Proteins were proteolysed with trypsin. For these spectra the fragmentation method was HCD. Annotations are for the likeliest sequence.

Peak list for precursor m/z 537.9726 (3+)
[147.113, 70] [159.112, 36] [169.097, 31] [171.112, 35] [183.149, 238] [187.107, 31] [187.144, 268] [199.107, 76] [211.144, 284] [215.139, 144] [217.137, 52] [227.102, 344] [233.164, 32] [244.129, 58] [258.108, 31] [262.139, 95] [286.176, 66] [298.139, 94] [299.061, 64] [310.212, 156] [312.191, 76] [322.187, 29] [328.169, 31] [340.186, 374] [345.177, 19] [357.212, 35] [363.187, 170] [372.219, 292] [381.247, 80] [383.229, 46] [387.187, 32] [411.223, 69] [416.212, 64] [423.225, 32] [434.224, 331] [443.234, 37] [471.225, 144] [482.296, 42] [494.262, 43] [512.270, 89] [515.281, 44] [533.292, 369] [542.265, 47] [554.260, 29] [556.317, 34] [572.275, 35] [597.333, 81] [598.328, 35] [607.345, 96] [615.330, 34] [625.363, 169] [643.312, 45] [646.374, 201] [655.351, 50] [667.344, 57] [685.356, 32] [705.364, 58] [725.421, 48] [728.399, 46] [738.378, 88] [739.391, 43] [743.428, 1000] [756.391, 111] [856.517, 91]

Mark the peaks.
147.113,y1
169.097,internal AP
171.112,internal VA
183.149,internal IP-28
187.144,a2
199.107,internal PE-28
211.144,internal IP
215.139,b2
227.102,internal PE
244.129,y2-18
262.139,y2
286.176,b3
298.139,internal APE
310.212,internal PLV
340.186,internal PEI
345.177,y3-18
363.187,y3
372.219,y7^2
381.247,internal PLVA
383.229,b4
387.187,internal VATD
411.223,internal LAPE
416.212,y4-18
434.224,y4
471.225,internal PEIM
482.296,internal PLVAT
494.262,b5-18
512.270,b5
515.281,y5-18
533.292,y5
607.345,b6-18
646.374,y6
655.351,y12-17^2
725.421,y7-18
728.399,a7
738.378,b7-18
743.428,y7
756.391,b7
856.517,y8

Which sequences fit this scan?
TLAPEIMIPLVATDK - 0.99

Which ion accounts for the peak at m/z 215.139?
m/z 215.139 is due to b2, that is, the first 2 residues (TL), charge 1+.